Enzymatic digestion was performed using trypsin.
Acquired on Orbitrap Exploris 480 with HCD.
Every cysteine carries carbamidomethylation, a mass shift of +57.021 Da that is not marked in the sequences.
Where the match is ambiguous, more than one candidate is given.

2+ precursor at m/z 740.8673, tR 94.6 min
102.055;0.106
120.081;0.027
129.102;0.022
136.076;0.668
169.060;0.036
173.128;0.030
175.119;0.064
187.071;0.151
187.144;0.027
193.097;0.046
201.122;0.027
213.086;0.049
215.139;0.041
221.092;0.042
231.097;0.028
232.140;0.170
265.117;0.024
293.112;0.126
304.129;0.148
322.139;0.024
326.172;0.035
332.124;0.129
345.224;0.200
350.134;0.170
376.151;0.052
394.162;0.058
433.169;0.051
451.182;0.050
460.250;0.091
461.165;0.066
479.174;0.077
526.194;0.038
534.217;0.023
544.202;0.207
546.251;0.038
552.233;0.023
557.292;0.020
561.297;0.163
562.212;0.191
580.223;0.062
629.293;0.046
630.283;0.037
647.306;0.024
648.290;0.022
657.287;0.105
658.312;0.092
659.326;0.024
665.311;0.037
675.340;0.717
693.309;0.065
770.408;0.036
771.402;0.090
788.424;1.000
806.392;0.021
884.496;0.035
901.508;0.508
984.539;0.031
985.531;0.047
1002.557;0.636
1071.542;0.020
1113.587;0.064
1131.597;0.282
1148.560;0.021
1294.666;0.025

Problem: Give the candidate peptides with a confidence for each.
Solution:
#1 EGYETLLNTDIGR | confident, 99%

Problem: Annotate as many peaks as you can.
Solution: y7+ = 788.424 | y6+ = 675.340 | imm(Y) = 136.076 | y9+ = 1002.557 | y8+ = 901.508 | y10+ = 1131.597 | y3+ = 345.224 | b5-H2O+ = 562.212 | y2+ = 232.140 | b3+ = 350.134 | y5+ = 561.297 | b2+ = 187.071 | b3-H2O+ = 332.124 | YE internal = 293.112 | a1+ = 102.055 | y6-NH3+ = 658.312 | y4+ = 460.250 | y7-NH3+ = 771.402 | b4+ = 479.174 | b4-H2O+ = 461.165 | b6+ = 693.309 | y1+ = 175.119 | y10-H2O+ = 1113.587 | b5+ = 580.223 | YET internal = 394.162 | YET-H2O internal = 376.151 | a4+ = 451.182 | ET-H2O internal = 213.086 | y9-NH3+ = 985.531 | GY-CO internal = 193.097 | GY internal = 221.092 | TL internal = 215.139 | a6+ = 665.311 | y7-H2O+ = 770.408 | b2-H2O+ = 169.060 | y9-H2O+ = 984.539 | ET internal = 231.097 | TL-CO internal = 187.144 | y11+ = 1294.666 | a3+ = 322.139 | YE-CO internal = 265.117 | b7+ = 806.392 | y10-H2O++ = 557.292